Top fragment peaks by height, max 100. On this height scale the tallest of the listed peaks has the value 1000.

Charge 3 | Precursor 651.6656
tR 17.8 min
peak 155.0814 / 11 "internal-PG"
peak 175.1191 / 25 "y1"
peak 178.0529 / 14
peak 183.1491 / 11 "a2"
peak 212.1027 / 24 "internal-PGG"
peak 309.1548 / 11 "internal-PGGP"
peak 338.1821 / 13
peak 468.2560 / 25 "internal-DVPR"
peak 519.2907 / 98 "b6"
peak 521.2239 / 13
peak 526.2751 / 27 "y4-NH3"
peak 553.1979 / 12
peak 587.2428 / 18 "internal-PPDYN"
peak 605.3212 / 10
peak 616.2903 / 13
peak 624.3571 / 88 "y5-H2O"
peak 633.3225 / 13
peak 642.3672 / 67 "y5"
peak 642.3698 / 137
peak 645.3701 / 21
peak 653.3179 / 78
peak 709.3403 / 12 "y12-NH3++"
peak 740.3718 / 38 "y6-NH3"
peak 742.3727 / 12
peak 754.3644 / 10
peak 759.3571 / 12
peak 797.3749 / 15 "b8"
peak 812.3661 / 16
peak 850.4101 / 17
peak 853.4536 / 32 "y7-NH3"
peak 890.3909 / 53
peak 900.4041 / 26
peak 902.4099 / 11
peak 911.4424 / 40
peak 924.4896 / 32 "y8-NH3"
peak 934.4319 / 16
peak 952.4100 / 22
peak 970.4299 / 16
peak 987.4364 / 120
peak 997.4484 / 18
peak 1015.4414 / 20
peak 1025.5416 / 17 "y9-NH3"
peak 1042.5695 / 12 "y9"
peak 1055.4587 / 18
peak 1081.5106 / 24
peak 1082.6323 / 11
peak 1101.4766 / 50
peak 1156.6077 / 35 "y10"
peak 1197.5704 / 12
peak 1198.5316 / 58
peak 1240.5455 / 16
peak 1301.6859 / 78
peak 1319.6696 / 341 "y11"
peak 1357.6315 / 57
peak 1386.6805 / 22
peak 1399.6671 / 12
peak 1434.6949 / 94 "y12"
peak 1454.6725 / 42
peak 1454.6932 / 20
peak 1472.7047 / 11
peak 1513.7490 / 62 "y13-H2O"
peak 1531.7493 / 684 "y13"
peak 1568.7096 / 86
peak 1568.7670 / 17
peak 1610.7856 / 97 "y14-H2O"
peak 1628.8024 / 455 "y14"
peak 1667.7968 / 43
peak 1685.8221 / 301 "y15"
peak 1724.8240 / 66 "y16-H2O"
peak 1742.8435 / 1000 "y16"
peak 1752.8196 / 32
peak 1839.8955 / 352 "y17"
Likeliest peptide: LPGGPPDYNTALDVPRDR
Certainty: 99%
PTMs: none | Monoisotopic mass: 1951.9752 Da | Mass error: -0.1 ppm | Cleavages seen: 11 of 17 | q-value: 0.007 | Protein match: Exostosin-2 (EXT2, Q93063) | Organism: Homo sapiens | Neutral mass: 1951.975 Da | Order taken from the database: T10-D13, V14-D17

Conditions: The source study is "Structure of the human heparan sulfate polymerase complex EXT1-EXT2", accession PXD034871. Organism(s): Homo sapiens. Sample conditions: strain: FreeStyle 293-F; material: purified recombinant protein complex (EXT1-EXT2); genotype: co-expression of N-terminally truncated EXT1 and EXT2 (His-tagged, secreted); extract: in-gel trypsin digest. The sample was digested using trypsin. Mass spectrometer: Q Exactive.